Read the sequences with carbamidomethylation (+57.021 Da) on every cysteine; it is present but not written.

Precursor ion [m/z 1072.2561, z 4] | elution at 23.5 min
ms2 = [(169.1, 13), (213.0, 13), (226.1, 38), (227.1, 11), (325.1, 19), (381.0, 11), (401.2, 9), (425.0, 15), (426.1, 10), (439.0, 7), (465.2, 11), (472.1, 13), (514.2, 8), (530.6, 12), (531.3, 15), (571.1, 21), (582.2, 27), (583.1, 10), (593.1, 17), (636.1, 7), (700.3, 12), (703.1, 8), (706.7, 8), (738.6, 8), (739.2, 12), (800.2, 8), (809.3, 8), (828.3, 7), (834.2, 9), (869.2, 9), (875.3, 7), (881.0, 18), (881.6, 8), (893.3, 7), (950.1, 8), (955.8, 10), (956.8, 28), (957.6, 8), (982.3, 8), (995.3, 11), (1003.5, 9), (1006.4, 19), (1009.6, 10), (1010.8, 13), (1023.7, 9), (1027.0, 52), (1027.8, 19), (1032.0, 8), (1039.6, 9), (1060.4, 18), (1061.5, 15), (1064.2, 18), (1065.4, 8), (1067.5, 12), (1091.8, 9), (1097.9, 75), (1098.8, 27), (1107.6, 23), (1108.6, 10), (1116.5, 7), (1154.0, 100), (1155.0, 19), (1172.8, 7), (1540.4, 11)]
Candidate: DMPQVEQPAPDPDPEPAEEPPKSQVTAETDPASYKLPER
ID confidence: good, 90%
PTMs: none
Elemental formula: C185H285N47O68S
Backbone bonds with an ion: 13 of 38
Source protein: AT29009p (CG9028, Q32KC5)
Order not fixed by the main ion series: D1-Q4, P8-A9, P10-D11, P12-E15, P16-E19, K22-A27, E28-D30, P31-K35, P37-R39
Labelled peaks: y(32)^3 1154.0 | y(30)^3 1097.9 | y(28)^3 1027.0 | y(20)^2 1107.6 | b(5) 571.1 | y(9) 1060.4 | y(24)^3 881.0 | y(9) M+1 1061.5 | b(4) 472.1 | y(18)^2 1010.8 | y(9)^2 530.6 | b(6) 700.3 | y(3) 401.2 | y(20)^3 or y(13)^2 738.6 | y(4) 514.2 | y(12)^2 703.1 | a(7) 800.2 | b(7) 828.3

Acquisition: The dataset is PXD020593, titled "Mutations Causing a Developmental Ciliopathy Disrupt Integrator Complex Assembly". Organisms in this study: Drosophila melanogaster and Homo sapiens. Digestion protease: trypsin. Spectra were acquired on Orbitrap Fusion. Fragment tolerance: 0.5 m/z.